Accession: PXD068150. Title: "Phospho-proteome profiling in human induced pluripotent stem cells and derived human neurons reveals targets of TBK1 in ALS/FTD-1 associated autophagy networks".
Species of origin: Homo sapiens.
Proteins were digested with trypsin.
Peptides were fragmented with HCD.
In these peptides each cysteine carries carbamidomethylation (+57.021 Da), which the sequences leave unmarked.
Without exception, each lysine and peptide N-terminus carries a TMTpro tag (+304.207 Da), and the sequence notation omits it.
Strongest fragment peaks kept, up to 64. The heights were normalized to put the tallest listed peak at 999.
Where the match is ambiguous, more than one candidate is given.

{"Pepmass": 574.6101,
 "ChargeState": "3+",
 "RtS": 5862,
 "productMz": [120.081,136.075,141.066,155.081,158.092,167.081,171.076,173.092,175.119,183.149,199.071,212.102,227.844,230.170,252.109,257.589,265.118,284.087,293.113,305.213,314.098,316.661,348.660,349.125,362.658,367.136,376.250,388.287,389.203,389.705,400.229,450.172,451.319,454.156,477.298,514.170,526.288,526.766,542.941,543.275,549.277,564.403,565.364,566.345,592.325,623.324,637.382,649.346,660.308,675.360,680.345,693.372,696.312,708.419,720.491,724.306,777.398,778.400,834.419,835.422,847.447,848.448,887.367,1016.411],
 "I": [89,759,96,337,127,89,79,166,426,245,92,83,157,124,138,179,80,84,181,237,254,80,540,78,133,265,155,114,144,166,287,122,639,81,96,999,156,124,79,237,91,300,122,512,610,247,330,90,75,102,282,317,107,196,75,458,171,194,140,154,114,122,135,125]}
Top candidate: ATDTPGPGPGS[Phospho]PQR
Probability correct: 99%
Modifications: phosphorylation on S11; Formula: C63[13C]7H114N19[15N]2O27P; Intensity explained: 27%; Bond coverage: 7 of 13; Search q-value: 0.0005; Protein match: Voltage-dependent T-type calcium channel subunit alpha-1H (CACNA1H, O95180); Residues: 748-761
Labelled peaks: 158.09 y1-NH3+, 175.12 y1+, 212.10 int. GPG, 305.21 intact tag, 376.25 b1+, 389.20 y8-H3PO4++, 400.23 y3+, 477.30 b2+, 592.33 b3+, 623.32 y6-H3PO4+, 675.36 b4-H2O+, 680.35 y7-H3PO4+, 693.37 b4+, 777.40 y8-H3PO4+, 834.42 y9-H3PO4+, 847.45 b6+, 848.45 b6+ isotope